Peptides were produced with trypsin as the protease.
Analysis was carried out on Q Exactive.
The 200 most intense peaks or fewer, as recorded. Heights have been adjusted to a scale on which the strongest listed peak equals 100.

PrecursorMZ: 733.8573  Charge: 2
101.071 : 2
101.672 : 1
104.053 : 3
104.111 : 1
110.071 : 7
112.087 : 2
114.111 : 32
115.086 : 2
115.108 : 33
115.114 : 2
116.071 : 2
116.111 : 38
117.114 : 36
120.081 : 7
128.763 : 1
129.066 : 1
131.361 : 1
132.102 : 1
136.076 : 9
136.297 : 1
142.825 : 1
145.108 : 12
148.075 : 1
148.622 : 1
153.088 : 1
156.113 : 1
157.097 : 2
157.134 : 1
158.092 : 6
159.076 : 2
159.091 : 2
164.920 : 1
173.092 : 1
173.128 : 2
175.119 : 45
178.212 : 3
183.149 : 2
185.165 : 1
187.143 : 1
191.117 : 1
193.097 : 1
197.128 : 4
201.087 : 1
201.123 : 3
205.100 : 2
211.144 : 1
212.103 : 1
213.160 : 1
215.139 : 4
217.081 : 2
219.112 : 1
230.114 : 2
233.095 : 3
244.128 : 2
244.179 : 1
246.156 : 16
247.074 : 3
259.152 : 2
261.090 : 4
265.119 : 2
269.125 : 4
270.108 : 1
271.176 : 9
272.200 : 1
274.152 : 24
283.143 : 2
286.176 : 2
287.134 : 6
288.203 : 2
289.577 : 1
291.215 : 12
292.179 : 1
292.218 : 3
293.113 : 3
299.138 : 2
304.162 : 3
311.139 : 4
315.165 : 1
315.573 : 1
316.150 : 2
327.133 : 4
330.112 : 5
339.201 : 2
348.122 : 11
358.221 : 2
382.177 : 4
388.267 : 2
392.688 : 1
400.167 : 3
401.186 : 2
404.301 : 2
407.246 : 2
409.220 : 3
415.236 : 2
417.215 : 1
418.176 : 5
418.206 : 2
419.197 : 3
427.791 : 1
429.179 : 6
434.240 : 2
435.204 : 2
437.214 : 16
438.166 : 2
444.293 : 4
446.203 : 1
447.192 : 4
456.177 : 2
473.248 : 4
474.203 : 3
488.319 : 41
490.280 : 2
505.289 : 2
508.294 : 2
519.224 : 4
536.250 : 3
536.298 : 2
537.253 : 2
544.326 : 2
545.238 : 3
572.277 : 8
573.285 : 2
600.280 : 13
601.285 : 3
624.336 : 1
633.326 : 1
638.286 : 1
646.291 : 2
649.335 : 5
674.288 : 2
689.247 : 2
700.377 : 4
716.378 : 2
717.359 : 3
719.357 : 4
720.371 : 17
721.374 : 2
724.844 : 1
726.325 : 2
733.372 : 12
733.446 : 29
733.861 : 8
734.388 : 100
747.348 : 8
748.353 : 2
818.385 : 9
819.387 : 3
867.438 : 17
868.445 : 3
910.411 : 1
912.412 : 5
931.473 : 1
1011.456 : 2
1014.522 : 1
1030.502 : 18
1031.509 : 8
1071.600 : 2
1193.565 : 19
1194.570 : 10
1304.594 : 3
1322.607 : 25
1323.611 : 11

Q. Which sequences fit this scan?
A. (itraq4)-EYYFAITMER (secure)

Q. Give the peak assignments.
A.
175.119,y1
304.162,y2
435.204,y3
536.250,y4
649.335,y5
720.371,y6
867.438,y7
1030.502,y8
1193.565,y9
274.152,b1
437.214,b2
600.280,b3
747.348,b4
818.385,b5
931.473,b6
158.092,y1-NH3
287.134,y2-NH3
418.176,y3-NH3
519.224,y4-NH3
246.156,a1
409.220,a2
719.357,a4
733.861,precursor^2
187.143,internal IT-CO
191.117,internal FA-CO
197.128,internal IT-H2O
205.100,internal TM-CO
215.139,internal IT
219.112,internal FA
233.095,internal TM
261.090,internal ME
283.143,internal YF-CO
286.176,internal AIT
299.138,internal YY-CO
311.139,internal YF
327.133,internal YY
382.177,internal YFA
417.215,internal AITM
474.203,internal YYF
545.238,internal YYFA
104.053,immonium M
112.087,immonium R-NH3
120.081,immonium F
136.076,immonium Y
145.108,cleaved tag
114.111,reporter ion
115.108,reporter ion
115.114,reporter ion
116.111,reporter ion
117.114,reporter ion
537.253,y4 M+1
601.285,b3 M+1
721.374,y6 M+1
748.353,b4 M+1
819.387,b5 M+1
868.445,y7 M+1
1031.509,y8 M+1
1194.570,y9 M+1

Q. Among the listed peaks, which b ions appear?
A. b1, b2, b3, b4, b5 and b6.

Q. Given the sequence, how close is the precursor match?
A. m/z (calc) = 733.8589; error = -2.2 ppm.

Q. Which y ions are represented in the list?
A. y1, y2, y3, y4, y5, y6, y7, y8 and y9.

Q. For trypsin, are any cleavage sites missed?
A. Count: 0.